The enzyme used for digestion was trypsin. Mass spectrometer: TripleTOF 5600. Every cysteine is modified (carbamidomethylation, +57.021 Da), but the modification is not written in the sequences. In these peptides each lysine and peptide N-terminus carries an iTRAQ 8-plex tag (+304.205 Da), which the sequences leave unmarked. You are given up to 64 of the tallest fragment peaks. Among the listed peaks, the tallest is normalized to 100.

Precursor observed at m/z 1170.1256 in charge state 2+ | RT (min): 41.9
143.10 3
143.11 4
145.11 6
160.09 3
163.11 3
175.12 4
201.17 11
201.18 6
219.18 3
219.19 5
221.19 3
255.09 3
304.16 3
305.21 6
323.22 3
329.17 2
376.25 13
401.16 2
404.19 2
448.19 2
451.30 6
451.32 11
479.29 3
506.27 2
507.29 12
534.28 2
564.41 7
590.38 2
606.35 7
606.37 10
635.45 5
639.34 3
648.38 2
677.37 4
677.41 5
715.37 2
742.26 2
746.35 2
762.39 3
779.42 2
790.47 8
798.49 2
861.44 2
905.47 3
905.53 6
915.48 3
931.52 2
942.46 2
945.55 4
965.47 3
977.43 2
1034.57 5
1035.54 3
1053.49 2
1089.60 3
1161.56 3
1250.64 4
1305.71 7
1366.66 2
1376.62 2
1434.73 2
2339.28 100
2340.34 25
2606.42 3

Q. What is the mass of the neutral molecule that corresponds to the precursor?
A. Applying (m/z − 1.00728) × 2 yields 2338.237 Da.

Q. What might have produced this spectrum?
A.
1. AMVAIDESEGSFYALK, probability 0.99

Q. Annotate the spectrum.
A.
m/z 305.21: tag ion
m/z 376.25: b1
m/z 451.32: y1
m/z 479.29: a2
m/z 507.29: b2
m/z 564.41: y2
m/z 606.35: b3
m/z 635.45: y3
m/z 790.47: b5
m/z 798.49: y4
m/z 945.55: y5
m/z 1034.57: b7
m/z 1089.60: y7
m/z 1250.64: b9
m/z 1305.71: y9
m/z 1434.73: y10